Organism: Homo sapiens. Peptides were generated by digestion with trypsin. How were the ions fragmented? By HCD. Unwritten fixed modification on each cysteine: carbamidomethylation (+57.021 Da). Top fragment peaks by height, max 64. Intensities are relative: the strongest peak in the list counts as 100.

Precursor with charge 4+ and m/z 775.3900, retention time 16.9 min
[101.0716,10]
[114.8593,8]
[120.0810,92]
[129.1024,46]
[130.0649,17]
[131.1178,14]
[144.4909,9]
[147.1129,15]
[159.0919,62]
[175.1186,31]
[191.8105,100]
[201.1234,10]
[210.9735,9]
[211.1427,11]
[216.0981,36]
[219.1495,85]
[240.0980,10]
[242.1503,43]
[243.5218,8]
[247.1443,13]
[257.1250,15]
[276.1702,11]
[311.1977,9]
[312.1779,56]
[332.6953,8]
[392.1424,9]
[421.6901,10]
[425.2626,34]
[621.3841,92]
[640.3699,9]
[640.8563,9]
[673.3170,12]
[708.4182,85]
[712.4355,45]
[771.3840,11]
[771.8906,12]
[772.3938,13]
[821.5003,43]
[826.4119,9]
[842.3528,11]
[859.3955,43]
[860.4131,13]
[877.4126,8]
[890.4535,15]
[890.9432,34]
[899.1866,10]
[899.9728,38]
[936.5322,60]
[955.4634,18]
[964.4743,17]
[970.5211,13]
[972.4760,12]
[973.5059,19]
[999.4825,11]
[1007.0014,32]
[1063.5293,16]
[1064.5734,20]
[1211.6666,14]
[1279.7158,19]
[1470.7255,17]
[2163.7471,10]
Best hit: LQETSNWLLSQQQADGSFQDLSPVIHR as its M+1 isotope (strong)
PTMs: none | Chemical formula: C135H209N39O45 | Bonds covered: 16 of 26 | Source protein: Complement C4-B (C4B, P0C0L5) | Organism: Homo sapiens | Residues the ladder does not order: L1-Q2, E3-N6, S10-Q13, D15-S17, P23-V24
Marked peaks: 621.3841 y5 | 120.0810 imm(F) | 708.4182 y6 | 159.0919 imm(W) | 936.5322 y8 | 312.1779 y2 | 821.5003 y7 | 859.3955 b7 | 242.1503 b2 | 216.0981 int. SQ | 890.9432 y16-NH3++ | 425.2626 y3 | 1007.0014 y18++ | 175.1186 y1 | 1064.5734 y9 | 955.4634 b8-NH3 | 1470.7255 y13 | 1063.5293 y19++ | 257.1250 int. QQ | 890.4535 y16-H2O++ | 1211.6666 y10 | 772.3938 y14++ 2nd isotope | 771.8906 y14++ isotope | 972.4760 b8 | 673.3170 b6 | 842.3528 b7-NH3 | 771.3840 y14++ | 101.0716 imm(Q) | 201.1234 int. LS | 311.1977 y5++ | 826.4119 y15-H2O++